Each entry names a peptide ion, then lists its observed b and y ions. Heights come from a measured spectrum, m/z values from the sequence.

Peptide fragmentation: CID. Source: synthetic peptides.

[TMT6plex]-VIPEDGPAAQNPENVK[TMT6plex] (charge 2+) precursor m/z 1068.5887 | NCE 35
329.239	9	b1
376.276	9	y1
442.323	28	b2
475.344	2	y2
589.387	5	y3
648.859	1	y10++
668.418	4	b4
783.445	82	b5
799.405	1	y13++
815.482	21	y5
840.466	3	b6
847.931	11	y14++
904.473	9	y15++
929.525	9	y6
937.519	2	b7
1008.556	6	b8
1057.584	3	y7
1079.593	2	b9
1128.621	8	y8
1199.658	1	y9
1207.652	6	b10
1296.711	4	y10
1321.695	11	b11
1353.732	100	y11
1468.759	4	y12
1547.790	4	b13
1661.833	3	b14
1694.855	37	y14
1760.902	9	b15
1807.939	4	y15

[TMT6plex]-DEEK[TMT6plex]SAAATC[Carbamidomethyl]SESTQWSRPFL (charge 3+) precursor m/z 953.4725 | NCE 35
345.197	26	b1
376.223	14	y3
467.251	3	y7++
474.240	19	b2
480.774	12	b4++
517.775	2	y8++
524.290	24	b5++
532.324	14	y4
559.808	55	b6++
561.291	3	y9++
595.327	91	b7++
603.282	26	b3
619.356	29	y5
630.845	66	b8++
669.328	5	y11++
681.369	45	b9++
749.343	5	y12++
761.385	33	b10++
799.867	9	y13++
804.901	29	b11++
805.436	67	y6
835.386	5	y14++
869.422	98	b12++
870.904	16	y15++
906.423	7	y16++
912.938	67	b13++
933.494	55	y7
960.540	9	b4
963.462	16	b14++
1027.491	76	b15++
1034.542	41	y8
1047.572	10	b5
1118.609	12	b6
1120.531	38	b16++
1121.574	100	y9
1128.568	19	y18++
1164.047	19	b17++
1189.646	21	b7
1193.089	29	y19++
1242.097	83	b18++
1250.616	31	y10
1257.610	81	y20++
1260.684	19	b8
1337.648	48	y11
1361.731	9	b9
1364.158	2	b20++
1497.679	31	y12
1598.727	28	y13
1669.764	22	y14
1740.801	10	y15
1811.838	5	y16
1898.870	3	y17

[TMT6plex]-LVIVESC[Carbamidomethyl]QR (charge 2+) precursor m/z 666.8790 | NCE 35
303.178	3	y2
343.254	68	b1
442.323	75	b2
446.221	3	y7++
463.208	5	y3
550.240	98	y4
555.407	69	b3
654.475	43	b4
679.283	20	y5
778.351	51	y6
783.518	87	b5
870.550	16	b6
891.435	84	y7
990.504	100	y8
1030.580	5	b7
1158.639	14	b8

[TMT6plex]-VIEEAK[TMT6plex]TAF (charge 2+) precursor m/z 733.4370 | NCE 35
329.239	32	b1
348.218	2	y4++
442.323	20	b2
448.258	1	y6++
512.779	2	y7++
564.855	51	b6++
571.365	24	b3
615.379	51	b7++
650.897	100	b8++
695.429	15	y4
700.408	53	b4
766.466	28	y5
771.445	12	b5
895.509	29	y6
1024.551	35	y7
1128.703	1	b6
1137.635	62	y8

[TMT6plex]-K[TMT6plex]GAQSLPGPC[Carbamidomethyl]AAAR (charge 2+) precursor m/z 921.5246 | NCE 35
388.230	1	y4
570.861	2	b7++
587.428	20	b1
599.803	1	y12++
628.314	1	y13++
644.450	4	b2
645.314	7	y6
702.335	7	y7
715.487	11	b3
727.913	8	b10++
763.432	10	b11++
799.388	100	y8
834.469	33	b13++
843.545	39	b4
912.472	64	y9
930.577	19	b5
999.504	18	y10
1043.661	72	b6
1127.563	7	y11
1140.714	2	b7
1197.736	7	b8
1198.600	5	y12
1255.621	43	y13
1294.788	2	b9
1525.856	2	b11
1596.893	1	b12
1667.930	15	b13

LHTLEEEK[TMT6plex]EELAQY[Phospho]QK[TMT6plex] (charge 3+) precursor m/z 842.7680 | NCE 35
251.150	5	b2
252.671	2	y2++
352.198	2	b3
362.187	1	b6++
374.186	3	y3++
376.276	89	y1
426.709	1	b7++
438.215	1	y4++
465.282	4	b4
473.733	16	y5++
504.334	21	y2
530.276	12	y6++
594.325	10	b5
594.797	2	y7++
605.337	17	b8++
659.318	15	y8++
669.859	19	b9++
723.367	8	b6
734.380	63	b10++
747.364	46	y3
790.922	100	b11++
826.441	74	b12++
852.410	10	b7
875.423	5	y4
890.470	18	b13++
902.468	20	y10++
946.460	53	y5
966.990	17	y11++
1011.985	25	b14++
1031.511	26	y12++
1059.544	21	y6
1076.014	34	b15++
1088.053	38	y13++
1138.577	77	y14++
1188.586	11	y7
1207.106	2	y15++
1209.668	11	b8
1317.629	1	y8
1338.710	2	b9
1467.753	2	b10
1580.837	3	b11
1651.874	2	b12

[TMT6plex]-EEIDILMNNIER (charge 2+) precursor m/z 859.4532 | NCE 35
359.213	25	b1
488.255	38	b2
601.339	12	b3
645.331	25	y5
716.366	88	b4
829.450	100	b5
889.456	25	y7
942.535	25	b6
1002.540	75	y8
1073.575	12	b7
1117.567	25	y9
1230.651	25	y10
1359.694	12	y11
1543.787	25	b11

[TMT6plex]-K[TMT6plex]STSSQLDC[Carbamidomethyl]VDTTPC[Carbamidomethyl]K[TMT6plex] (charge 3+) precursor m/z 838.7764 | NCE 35
317.183	4	y3++
367.707	4	y4++
376.276	12	y1
431.774	3	b4++
475.744	4	y6++
525.279	5	y7++
536.306	6	y2
539.319	11	b6++
587.428	3	b1
595.861	14	b7++
605.294	1	y8++
633.359	100	y3
653.374	81	b8++
719.349	9	y10++
733.390	28	b9++
734.407	23	y4
775.508	5	b3
782.924	44	b10++
826.895	13	y12++
862.540	2	b4
870.411	2	y13++
890.961	20	b12++
920.935	1	y14++
941.485	55	b13++
949.572	2	b5
950.481	24	y6
1049.550	5	y7
1070.027	1	b15++
1077.630	2	b6
1190.714	3	b7
1209.581	15	y8
1305.741	3	b8
1324.607	5	y9
1437.692	2	y10
1679.867	2	b11